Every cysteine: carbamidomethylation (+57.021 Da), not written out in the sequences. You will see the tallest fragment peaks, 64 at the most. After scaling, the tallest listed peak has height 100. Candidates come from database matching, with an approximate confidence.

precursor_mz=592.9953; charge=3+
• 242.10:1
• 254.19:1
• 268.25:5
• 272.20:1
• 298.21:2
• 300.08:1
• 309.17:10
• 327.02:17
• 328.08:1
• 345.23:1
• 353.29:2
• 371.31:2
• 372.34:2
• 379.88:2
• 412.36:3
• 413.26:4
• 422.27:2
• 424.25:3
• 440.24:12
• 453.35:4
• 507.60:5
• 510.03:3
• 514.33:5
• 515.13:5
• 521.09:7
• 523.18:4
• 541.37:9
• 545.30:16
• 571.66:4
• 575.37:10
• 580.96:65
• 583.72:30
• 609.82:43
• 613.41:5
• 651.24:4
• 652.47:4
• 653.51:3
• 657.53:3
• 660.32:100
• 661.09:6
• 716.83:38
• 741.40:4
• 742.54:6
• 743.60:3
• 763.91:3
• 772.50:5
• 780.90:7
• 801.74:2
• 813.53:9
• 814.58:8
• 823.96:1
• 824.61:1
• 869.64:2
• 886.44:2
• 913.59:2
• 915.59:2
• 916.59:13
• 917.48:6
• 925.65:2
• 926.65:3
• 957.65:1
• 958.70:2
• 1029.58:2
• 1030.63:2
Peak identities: 422.27 = y4, 453.35 = y8^2, 545.30 = y10^2 +AL, 609.82 = y11^2 +E, 660.32 = y12^2 +T, 716.83 = y13^2 +L, 780.90 = y14^2 +Q, 327.02 = b3-H2O, 440.24 = b4-H2O, 541.37 = y5-NH3 or b5-H2O
Proposed peptide: ESQLTEALFAEK[+8.0142]PVAK[+8.0142]
Confidence in the match: confident
Modifications: a heavy SILAC label on K12 and a heavy SILAC label on K16; Monoisotopic mass: 1775.9640 Da; Mass error: +0.0 ppm; Intensity explained: 46%; Bonds covered: 7 of 15; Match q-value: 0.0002; Protein's organism: Staphylococcus aureus; Order not fixed by the main ion series: E1-S2, A7-L8, F9-K12, P13-K16

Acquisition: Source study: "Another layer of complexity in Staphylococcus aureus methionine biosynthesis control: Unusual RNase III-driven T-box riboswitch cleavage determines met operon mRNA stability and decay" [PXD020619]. Sample species: Staphylococcus aureus subsp. aureus str. Newman. Conditions of this sample: strain: Newman; material: cells; medium: chemically defined medium without methionine; treatment: methionine addition after methionine deprivation; dose: 10 mM methionine. Proteolysis: trypsin. MS2 resolution: low (0.5 m/z tolerance).